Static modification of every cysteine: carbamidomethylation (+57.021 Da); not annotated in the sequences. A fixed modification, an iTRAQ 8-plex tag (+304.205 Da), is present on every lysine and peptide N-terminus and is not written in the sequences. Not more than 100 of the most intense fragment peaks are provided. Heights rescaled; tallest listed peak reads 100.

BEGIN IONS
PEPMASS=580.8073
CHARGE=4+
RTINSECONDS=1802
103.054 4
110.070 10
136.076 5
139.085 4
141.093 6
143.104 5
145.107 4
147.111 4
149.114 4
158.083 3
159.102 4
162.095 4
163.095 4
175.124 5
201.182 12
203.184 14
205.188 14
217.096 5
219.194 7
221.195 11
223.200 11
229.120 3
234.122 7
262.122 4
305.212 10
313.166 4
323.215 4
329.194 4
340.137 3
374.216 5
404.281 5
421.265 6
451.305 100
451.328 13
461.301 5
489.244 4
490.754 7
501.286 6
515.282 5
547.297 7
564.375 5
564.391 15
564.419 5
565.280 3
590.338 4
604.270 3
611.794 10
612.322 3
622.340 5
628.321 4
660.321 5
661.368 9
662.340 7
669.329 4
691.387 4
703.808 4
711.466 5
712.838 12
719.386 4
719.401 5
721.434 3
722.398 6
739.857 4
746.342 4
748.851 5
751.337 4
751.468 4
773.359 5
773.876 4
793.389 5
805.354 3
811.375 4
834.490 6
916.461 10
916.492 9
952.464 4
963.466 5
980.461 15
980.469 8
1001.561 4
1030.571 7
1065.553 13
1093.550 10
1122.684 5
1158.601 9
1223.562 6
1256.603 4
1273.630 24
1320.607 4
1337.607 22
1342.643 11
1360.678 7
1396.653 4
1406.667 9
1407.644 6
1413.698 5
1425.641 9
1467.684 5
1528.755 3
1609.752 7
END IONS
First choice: REEM[Oxidation]NLEDSANFIK (99%)
Formula: C85[13C]14H162N26[15N]2O33S
Calculated mass: 2319.1990 Da
Precursor error: +0.5 ppm
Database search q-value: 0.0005
Species: Felis catus
Order not shown by the fragments: R1-E3, M4-N5, A10-N11, I13-K14
Assignments:
305.212 intact tag
564.391 y(2)+
611.794 b(7)++
660.321 b(8)-H2O++
669.329 b(8)++
691.387 a(3)+
711.466 y(3)+
712.838 b(9)++
719.386 y(10)-NH3++
719.401 b(3)+
805.354 b(11)++
963.466 b(5)-NH3+
980.469 b(5)+
1065.553 a(6)+
1093.550 b(6)+
1158.601 b(7)-CH4SO+
1273.630 b(8)-CH4SO+
1320.607 b(8)-NH3+
1337.607 b(8)+
1406.667 b(9)-H2O+
1407.644 b(9)-NH3+
1609.752 b(11)+

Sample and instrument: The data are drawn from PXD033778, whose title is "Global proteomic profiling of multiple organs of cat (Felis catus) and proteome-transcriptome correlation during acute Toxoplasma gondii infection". Sample from Felis catus. The sample: time: 7 days post-infection. Peptides were produced with trypsin as the protease. Instrument | TripleTOF 5600.